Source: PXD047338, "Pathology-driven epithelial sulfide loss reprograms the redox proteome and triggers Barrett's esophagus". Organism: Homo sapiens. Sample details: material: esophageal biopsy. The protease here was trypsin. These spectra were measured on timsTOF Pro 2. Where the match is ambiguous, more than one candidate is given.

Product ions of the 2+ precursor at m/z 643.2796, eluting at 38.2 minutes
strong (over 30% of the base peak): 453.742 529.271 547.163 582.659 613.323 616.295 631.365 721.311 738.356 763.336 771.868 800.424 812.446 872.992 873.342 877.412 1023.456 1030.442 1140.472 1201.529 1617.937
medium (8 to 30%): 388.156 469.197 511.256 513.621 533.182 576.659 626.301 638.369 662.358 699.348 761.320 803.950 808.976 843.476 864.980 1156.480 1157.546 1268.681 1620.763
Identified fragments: 529.271: y(5), 763.336: y(7), 616.295: y(6), 1023.456: y(9), 511.256: y(5)-H2O
Best hit: FDM(+15.99)LM(+15.99)SPEGAR
Reliability: 0.90
PTMs: oxidation on M3 and oxidation on M5 | Calculated monoisotopic mass: 1284.5479 Da | Explained intensity: 18% | Protein: Leucine-rich repeat-containing protein 20 (LRRC20, Q8TCA0) | Organism: Homo sapiens | Observed mass: 1284.545 Da | Stretches of unproven order: F1-D2, M3-L4, P7-R11